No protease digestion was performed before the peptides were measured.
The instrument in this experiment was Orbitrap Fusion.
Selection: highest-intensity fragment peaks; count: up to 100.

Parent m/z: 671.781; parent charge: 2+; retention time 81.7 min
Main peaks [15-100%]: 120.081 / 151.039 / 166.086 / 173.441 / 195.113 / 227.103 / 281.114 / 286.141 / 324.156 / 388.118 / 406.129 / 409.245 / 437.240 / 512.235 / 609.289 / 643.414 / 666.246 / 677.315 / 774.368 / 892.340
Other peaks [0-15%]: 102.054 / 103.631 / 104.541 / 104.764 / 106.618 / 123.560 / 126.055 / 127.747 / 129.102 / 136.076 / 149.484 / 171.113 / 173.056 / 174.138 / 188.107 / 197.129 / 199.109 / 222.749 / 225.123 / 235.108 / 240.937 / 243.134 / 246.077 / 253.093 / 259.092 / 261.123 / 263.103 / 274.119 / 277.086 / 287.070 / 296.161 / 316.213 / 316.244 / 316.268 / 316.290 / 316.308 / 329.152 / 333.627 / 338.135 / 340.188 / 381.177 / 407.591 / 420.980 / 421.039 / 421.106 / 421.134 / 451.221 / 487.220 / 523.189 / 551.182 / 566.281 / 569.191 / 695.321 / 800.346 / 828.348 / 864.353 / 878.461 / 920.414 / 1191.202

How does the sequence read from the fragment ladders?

With a charge of 2+, the precursor at m/z 671.781 amounts to 1341.547 Da as a neutral molecule.

y series from the C-terminal end, starting value H2O + H+ (19.018):
y1 166.086: +147.068 = F
y2 281.114: +115.028 = D
y3 338.135: +57.021 = G
y4 451.221: +113.086 = L/I
y6 677.315: +226.094 = a gap (could be E + P, in either order)
y7 774.368: +97.053 = P
How far from the last y ion to MH+? 568.19 = a stretch of undetermined residues

b ions read from the N-terminal end; the starting point is a proton (1.007):
b2 259.092: +258.085 = a gap consistent with E + E
b3 406.129: +147.037 = M(+15.99)
b4 569.191: +163.062 = Y
b5 666.246: +97.055 = P
b7 892.340: +226.094 = a gap (could be E + P, in either order)

Partial sequence: [258.085]M[Oxidation]YP[226.094]LGDF. I and L are not distinguished.

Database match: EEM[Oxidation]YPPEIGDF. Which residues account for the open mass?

258.085: EE, 258.085 by calculation
226.094: PE, 226.095 by calculation
Calculated mass 1341.543 Da; observed 1341.547 Da.

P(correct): 0.99
Assignments: 102.054 [a1], 120.081 [Imm-F], 136.076 [Imm-Y], 166.086 [y1], 171.113 [IG internal], 173.056 [GD internal], 195.113 [PP internal], 199.109 [PE-28 internal], 225.123 [EI-18 internal], 227.103 [PE internal], 243.134 [EI internal], 259.092 [b2], 261.123 [YP internal], 263.103 [y2-18], 277.086 [EM[Oxidation] internal], 281.114 [y2], 286.141 [IGD internal], 324.156 [PPE internal], 338.135 [y3], 340.188 [PEI internal], 388.118 [b3-18], 406.129 [b3], 437.240 [PPEI internal], 451.221 [y4], 487.220 [YPPE internal], 512.235 [PEIGD internal], 551.182 [b4-18], 569.191 [b4], 609.289 [PPEIGD internal], 666.246 [b5], 677.315 [y6], 774.368 [y7], 892.340 [b7]